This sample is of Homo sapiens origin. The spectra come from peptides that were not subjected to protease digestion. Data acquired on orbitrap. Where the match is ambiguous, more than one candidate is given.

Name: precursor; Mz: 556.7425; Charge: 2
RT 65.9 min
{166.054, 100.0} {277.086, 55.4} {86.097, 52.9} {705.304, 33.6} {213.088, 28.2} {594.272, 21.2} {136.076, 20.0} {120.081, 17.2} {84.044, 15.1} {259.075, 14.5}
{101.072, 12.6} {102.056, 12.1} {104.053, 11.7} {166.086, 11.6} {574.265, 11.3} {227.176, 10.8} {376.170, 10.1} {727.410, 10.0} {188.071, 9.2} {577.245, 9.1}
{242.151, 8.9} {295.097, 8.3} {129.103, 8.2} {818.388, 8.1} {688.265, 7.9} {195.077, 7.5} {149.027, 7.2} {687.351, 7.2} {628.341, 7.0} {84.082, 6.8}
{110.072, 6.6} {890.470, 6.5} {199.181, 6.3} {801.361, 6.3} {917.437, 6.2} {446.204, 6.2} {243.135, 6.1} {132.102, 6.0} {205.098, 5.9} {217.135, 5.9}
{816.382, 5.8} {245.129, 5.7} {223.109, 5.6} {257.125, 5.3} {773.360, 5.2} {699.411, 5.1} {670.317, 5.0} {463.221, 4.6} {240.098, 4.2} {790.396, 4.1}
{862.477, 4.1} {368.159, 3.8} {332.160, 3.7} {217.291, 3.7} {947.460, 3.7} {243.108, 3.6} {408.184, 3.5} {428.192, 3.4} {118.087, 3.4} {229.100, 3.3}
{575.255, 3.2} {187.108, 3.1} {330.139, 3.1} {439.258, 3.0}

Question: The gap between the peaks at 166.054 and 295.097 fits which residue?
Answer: Here the gap is 129.043, a match for glutamate (E) with its residue mass of 129.043.

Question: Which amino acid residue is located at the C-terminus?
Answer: Methionine [M].

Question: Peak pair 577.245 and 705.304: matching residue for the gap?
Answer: Subtraction gives 128.059, which matches the residue mass of glutamine (Q) (128.059).

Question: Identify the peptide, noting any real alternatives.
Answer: MPFSNQLEM(+15.99)
Confidence: 99%

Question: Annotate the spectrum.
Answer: y1+ +M(+15.99) = 166.05, y2+ +E = 295.10, y3+ +L = 408.18, b2+ +MP = 229.10, b3+ +F = 376.17, b5+ +SN = 577.25, b6+ +Q = 705.30, b7+ +L = 818.39, y2-H2O+ = 277.09, y8-CH4SO+ = 917.44, b7-NH3+ = 801.36, a7+ = 790.40, internal PF-CO = 217.14, internal QL = 242.15, internal NQ = 243.11, internal LE = 243.14, internal PF = 245.13, internal SNQ = 330.14, internal PFS = 332.16, internal PFSN = 446.20, internal PFSNQ = 574.27, internal PFSNQL = 687.35, imm(E-H2O) = 84.04, imm(L/I) = 86.10, imm(Q) = 101.07, imm(E) = 102.06, imm(M) = 104.05, imm(F) = 120.08

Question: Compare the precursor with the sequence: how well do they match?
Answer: Referenced to the computed m/z of 556.7412, the error is +2.4 ppm.

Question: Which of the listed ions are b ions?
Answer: b2, b3, b5, b6 and b7.